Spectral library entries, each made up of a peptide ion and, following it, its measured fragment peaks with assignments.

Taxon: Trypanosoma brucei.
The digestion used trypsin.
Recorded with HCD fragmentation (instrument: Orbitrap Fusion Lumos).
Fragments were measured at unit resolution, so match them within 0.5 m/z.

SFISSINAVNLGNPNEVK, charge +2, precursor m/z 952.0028
mz 1556.9 abund 0.21 y15 isotope
mz 1555.9 abund 0.26 y15
mz 1468.9 abund 0.21 y14
mz 1381.9 abund 0.27 y13
mz 1269.7 abund 0.33 y12 isotope
mz 1268.7 abund 0.73 y12
mz 1251.8 abund 0.19
mz 1156.6 abund 0.23
mz 1155.7 abund 0.35 y11 isotope
mz 1154.7 abund 0.57 y11
mz 1084.6 abund 0.23 y10 isotope
mz 1083.7 abund 0.42 y10
mz 985.5 abund 0.24 y9 isotope
mz 984.6 abund 0.80 y9
mz 967.6 abund 0.16
mz 934.5 abund 0.22
mz 933.5 abund 0.14
mz 870.5 abund 0.28 y8
mz 827.3 abund 0.18
mz 826.4 abund 0.22
mz 820.5 abund 0.17 b8
mz 808.3 abund 0.17
mz 802.5 abund 0.17 b8-H2O
mz 798.4 abund 0.14
mz 781.3 abund 0.24
mz 780.4 abund 0.28
mz 762.4 abund 0.32
mz 758.4 abund 0.17 y7 isotope
mz 757.4 abund 0.68 y7
mz 734.4 abund 0.15
mz 722.4 abund 0.16
mz 708.2 abund 0.20
mz 700.4 abund 0.19 y6
mz 690.3 abund 0.16
mz 683.4 abund 0.19 y6-NH3
mz 669.8 abund 0.15
mz 668.6 abund 0.14
mz 617.3 abund 0.14 b6-H2O
mz 599.4 abund 0.17
mz 587.3 abund 0.31 y5 isotope
mz 586.3 abund 1.00 y5
mz 512.2 abund 0.26
mz 504.3 abund 0.29 b5-H2O
mz 487.3 abund 0.16
mz 486.2 abund 0.36
mz 473.2 abund 0.15
mz 456.3 abund 0.15
mz 455.2 abund 0.16
mz 440.3 abund 0.31
mz 417.2 abund 0.25 b4-H2O
mz 399.2 abund 0.20
mz 373.1 abund 0.16
mz 348.2 abund 0.38 b3
mz 341.2 abund 0.29
mz 331.3 abund 0.15
mz 303.2 abund 0.14
mz 270.2 abund 0.24
mz 246.2 abund 0.17 y2
mz 235.1 abund 0.75 b2
mz 228.2 abund 0.25 y2-H2O
mz 207.1 abund 0.41 a2
mz 201.0 abund 0.27
mz 175.1 abund 0.20
mz 159.1 abund 0.19
Match confidence: 0.99